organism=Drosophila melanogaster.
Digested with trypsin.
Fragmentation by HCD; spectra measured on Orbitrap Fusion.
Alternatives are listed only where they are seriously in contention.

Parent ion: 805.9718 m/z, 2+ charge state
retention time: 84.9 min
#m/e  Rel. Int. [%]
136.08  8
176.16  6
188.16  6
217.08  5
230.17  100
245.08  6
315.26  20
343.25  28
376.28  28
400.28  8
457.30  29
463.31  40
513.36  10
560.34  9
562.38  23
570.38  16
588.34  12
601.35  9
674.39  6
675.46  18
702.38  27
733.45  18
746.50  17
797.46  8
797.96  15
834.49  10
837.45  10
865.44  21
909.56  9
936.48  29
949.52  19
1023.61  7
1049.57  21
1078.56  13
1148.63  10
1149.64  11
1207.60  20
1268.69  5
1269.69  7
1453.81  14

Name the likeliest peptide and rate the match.
(+229.16)-LNMNYALVSK(+229.16) (99%)

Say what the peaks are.
  376.28 y1
  463.31 y2
  562.38 y3
  675.46 y4
  746.50 y5
  909.56 y6
  1023.61 y7
  1268.69 y9
  343.25 b1
  457.30 b2
  588.34 b3
  702.38 b4
  865.44 b5
  936.48 b6
  1049.57 b7
  1148.63 b8
  315.26 a1
  560.34 a3
  674.39 a4
  837.45 a5
  797.46 precursor-NH3++
  136.08 Imm-Y
  230.17 intact tag
  797.96 precursor-NH3++ isotope
  1149.64 b8 isotope
  1269.69 y9 isotope